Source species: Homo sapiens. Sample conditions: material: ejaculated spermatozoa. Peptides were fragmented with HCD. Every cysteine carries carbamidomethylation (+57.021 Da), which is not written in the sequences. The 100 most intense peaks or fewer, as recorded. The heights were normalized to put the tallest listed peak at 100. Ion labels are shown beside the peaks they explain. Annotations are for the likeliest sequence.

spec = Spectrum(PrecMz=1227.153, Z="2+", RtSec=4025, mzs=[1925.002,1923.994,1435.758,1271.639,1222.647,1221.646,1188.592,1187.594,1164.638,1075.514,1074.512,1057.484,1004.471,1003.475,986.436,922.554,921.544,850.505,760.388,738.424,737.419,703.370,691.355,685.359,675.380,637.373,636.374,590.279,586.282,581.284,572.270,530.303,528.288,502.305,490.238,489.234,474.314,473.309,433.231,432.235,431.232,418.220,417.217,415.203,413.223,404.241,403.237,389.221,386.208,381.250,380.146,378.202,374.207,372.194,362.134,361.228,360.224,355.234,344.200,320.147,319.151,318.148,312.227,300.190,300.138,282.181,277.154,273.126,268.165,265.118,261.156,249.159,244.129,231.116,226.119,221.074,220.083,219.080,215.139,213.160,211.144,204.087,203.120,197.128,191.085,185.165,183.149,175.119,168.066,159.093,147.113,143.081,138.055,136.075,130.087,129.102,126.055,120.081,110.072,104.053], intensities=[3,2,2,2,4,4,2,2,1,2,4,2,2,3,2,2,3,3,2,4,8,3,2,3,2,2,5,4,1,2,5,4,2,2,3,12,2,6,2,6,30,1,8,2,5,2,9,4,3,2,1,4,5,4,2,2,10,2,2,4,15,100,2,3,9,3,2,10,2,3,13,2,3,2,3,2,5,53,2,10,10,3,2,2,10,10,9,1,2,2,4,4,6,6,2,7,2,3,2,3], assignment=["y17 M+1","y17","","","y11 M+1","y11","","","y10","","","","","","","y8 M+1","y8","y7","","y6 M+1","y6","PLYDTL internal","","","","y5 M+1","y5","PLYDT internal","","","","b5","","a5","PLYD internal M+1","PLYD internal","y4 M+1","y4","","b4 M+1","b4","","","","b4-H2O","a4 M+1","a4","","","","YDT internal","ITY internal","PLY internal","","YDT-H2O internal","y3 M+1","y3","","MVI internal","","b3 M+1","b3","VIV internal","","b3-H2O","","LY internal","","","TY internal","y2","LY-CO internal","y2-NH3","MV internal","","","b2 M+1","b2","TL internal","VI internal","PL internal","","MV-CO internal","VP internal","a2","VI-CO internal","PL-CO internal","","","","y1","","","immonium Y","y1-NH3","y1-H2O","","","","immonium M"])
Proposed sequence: SMVIVPLYDTLGNEAITYIVNK - 99%
Molecular formula: C112H181N25O34S
Calculated mass: 2452.2923 Da
From protein: Long-chain-fatty-acid--CoA ligase 1 (ACSL1, P33121)
Residues: 171-192
Neutral mass: 2452.291 Da